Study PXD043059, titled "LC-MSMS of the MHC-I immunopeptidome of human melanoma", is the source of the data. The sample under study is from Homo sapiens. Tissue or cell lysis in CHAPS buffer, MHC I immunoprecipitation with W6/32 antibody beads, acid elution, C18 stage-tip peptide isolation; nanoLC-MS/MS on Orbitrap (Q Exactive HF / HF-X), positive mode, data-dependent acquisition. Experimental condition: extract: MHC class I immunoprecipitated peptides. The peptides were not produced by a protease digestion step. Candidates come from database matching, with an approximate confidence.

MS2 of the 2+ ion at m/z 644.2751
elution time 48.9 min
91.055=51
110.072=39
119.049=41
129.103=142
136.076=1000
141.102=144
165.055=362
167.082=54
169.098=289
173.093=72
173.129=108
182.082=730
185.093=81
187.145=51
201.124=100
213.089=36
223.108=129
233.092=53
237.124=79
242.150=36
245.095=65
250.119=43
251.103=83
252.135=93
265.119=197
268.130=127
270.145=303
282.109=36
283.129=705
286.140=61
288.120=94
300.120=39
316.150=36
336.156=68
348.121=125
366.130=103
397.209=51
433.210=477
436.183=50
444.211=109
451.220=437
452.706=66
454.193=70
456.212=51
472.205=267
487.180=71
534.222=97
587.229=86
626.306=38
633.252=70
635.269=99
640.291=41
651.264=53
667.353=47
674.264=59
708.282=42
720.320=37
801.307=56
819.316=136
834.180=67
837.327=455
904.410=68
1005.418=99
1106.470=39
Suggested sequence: YSDPSTGEPATY
Confidence: confident
Modified residues: none; Monoisotopic mass: 1286.5303 Da; Intensity explained: 77%; Cleavages seen: 7 of 11; Protein: Plectin (PLEC, Q15149); Protein positions: 3318-3329; Species: Homo sapiens; Order not shown by the fragments: Y1-S2, P4-T6, P9-A10
Ion assignments: [(136.076, "imm Y"), (141.102, "internal PA-CO"), (167.082, "internal PS-H2O"), (169.098, "internal PA"), (173.093, "internal AT"), (182.082, "y1"), (185.093, "internal PS"), (213.089, "internal DP"), (223.108, "a2"), (233.092, "b2-H2O"), (251.103, "b2"), (252.135, "internal PAT-H2O"), (265.119, "y2-H2O"), (268.130, "internal PST-H2O"), (270.145, "internal PAT"), (282.109, "internal SDP-H2O"), (283.129, "y2"), (286.140, "internal PST"), (288.120, "internal TGE"), (300.120, "internal SDP"), (336.156, "y3-H2O"), (348.121, "b3-H2O"), (366.130, "b3"), (433.210, "y4-H2O"), (451.220, "y4"), (472.205, "internal PSTGE"), (633.252, "b6-H2O"), (635.269, "precursor-H2O^2"), (651.264, "b6"), (708.282, "b7"), (720.320, "y7-H2O"), (819.316, "b8-H2O"), (837.327, "b8"), (904.410, "y9-H2O"), (1005.418, "b10"), (1106.470, "b11")]